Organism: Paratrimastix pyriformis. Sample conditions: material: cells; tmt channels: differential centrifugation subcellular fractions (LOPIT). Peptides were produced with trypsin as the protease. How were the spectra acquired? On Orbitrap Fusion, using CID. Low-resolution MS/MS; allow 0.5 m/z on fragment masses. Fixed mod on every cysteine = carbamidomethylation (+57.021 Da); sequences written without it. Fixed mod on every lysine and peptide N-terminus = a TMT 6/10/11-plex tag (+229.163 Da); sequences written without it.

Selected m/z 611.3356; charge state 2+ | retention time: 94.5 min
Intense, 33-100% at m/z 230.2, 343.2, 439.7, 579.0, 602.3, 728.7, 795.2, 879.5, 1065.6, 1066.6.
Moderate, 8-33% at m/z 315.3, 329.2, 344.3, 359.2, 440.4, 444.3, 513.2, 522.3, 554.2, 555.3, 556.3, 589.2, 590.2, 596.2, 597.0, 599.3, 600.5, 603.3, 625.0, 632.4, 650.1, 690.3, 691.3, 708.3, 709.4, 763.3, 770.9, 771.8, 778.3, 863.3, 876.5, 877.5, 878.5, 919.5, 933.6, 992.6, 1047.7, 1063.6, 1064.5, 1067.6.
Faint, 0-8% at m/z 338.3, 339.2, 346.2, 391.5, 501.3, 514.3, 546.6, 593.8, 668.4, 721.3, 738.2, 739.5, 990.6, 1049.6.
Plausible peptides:
1. LTGMMIGGGR (confidence 99%)
Molecular formula: C48[13C]4H93N14[15N]O14S2 | Calculated mass: 1220.6572 Da | Share of listed intensity explained: 37% | Bond coverage: 9 of 9 | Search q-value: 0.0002 | From protein: Duf1000 Domain of Thioredoxin-Li 1 (PAPYR_4076, A0ABQ8UNG1) | Precursor neutral mass: 1220.657 Da | Order taken from the database: none
Peak annotations:
y_4 346.2
y_5 2+ 230.2
y_7 721.3
y_8 778.3
y_9 879.5
y_9 2+ 440.4
b_1 343.2
b_2 444.3
b_3 501.3
b_4 632.4
b_5 763.3
b_6 876.5
b_7 933.6
b_8 990.6
b_9 1047.7
y_4-NH3 329.2
a_1 315.3
precursor-H2O 2+ 602.3
b_6 13C 877.5